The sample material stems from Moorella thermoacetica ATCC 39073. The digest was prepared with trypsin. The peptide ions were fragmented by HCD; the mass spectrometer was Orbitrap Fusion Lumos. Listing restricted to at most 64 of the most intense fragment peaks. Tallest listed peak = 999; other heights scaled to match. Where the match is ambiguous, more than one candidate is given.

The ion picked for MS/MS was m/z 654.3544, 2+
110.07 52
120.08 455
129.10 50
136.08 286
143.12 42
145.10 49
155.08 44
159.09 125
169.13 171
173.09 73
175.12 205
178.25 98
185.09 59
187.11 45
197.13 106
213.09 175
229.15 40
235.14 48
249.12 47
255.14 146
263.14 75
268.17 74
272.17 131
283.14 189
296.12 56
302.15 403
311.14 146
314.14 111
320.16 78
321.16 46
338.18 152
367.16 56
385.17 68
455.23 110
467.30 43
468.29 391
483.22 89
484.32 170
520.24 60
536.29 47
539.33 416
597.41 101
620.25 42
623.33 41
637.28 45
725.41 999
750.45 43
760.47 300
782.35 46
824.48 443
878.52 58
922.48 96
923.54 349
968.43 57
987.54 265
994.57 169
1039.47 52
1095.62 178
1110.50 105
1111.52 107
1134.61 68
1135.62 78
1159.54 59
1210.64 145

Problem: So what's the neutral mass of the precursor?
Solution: That works out to 1306.694 Da: (m/z − 1.00728) × 2.

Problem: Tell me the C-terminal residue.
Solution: R = arginine.

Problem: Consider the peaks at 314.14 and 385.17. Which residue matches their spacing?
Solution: The residue matching the gap of 71.03 is alanine (A), residue mass 71.04.

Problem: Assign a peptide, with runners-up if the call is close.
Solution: PDTAYYLPVIR
Posterior probability: 99%

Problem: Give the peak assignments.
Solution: Y immonium = 136.08 | y1 = 175.12 | a2 = 185.09 | b2 = 213.09 | b3-H2O = 296.12 | b3 = 314.14 | b4-H2O = 367.16 | b4 = 385.17 | y4-NH3 = 467.30 | y4 = 484.32 | y5 = 597.41 | y6 = 760.47 | y7 = 923.54 | y8 = 994.57 | y9 = 1095.62
Probable second peptide in the scan: ATFYVWAPVPR (2+), giving b2 = 173.09 | y2 = 272.17 | b3 = 320.16 | y4 = 468.29 | b4 = 483.22 | y5 = 539.33 | y6 = 725.41 | y7 = 824.48 | y8 = 987.54 | y9 = 1134.61